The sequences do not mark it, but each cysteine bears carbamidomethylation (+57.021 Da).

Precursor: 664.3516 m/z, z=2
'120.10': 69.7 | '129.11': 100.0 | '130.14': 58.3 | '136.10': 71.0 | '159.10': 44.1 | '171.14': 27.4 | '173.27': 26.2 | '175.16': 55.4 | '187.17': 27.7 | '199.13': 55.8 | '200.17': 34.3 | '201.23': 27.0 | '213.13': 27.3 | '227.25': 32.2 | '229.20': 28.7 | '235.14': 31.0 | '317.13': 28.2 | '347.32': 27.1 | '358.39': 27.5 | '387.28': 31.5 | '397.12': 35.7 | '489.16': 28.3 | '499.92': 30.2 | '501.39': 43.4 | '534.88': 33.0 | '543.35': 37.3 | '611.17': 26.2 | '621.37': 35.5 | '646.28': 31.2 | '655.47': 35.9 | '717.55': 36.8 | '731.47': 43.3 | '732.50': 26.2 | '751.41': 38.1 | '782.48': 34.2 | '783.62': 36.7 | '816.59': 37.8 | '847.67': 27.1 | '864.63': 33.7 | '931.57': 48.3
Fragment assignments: 175.16 is y1 +R | 347.32 is y3 +TA | 717.55 is y7 | 816.59 is y8 +V | 931.57 is y9 +D | 534.88 is y10++ +H | 159.10 is b2 +SA | 397.12 is b4 +TH | 611.17 is b6 +DV | 229.20 is y2-NH3 | 655.47 is precursor-H2O++
Candidates, best first: {"SATHDVLSGLTAR": 0.99}
Chemical formula: C55H94N18O20 | Calculated monoisotopic mass: 1326.6892 Da | Intensity explained: 27% | Protein: RNA polymerase sigma factor RpoD (rpoD, P57163) | Residues: 541-553 | Precursor neutral mass: 1326.689 Da

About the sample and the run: The sample comes from Buchnera aphidicola str. APS (Acyrthosiphon pisum). Buchnera cells isolated from pea aphids, lysed (lysozyme, EDTA, Triton, DNase), pH 10, 5000g spins, 30,000g pellet in TET buffer; SDS-PAGE bands excised; C18 nanoLC-MS/MS on Orbitrap Fusion, HCD; SEQUEST/Proteome Discoverer. The proteins underwent trypsin digestion. Instrument used: Orbitrap Fusion. The fragment scans are low resolution (about ±0.5 m/z).